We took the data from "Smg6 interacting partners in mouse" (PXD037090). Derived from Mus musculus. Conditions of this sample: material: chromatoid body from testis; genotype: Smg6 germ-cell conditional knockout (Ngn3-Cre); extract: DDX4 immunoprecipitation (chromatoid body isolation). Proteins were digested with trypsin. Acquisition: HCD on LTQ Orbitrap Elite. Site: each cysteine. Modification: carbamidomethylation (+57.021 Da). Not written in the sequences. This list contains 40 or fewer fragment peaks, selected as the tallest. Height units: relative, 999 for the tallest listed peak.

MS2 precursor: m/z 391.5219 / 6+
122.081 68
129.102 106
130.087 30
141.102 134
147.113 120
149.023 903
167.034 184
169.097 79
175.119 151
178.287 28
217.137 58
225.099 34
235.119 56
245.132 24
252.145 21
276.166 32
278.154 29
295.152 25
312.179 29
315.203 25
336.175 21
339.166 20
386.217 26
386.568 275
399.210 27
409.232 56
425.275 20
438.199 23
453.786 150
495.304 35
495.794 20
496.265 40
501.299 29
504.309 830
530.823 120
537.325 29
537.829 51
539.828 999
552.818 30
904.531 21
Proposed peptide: SHEGPGHGGPHGHRPHDVPSHR (tentative)
Neutral mass: 2343.088 Da
Assignments: 175.119: y1 | 225.099: b2 | 295.152: y2-NH3 | 312.179: y2 | 399.210: y3 | 496.265: y4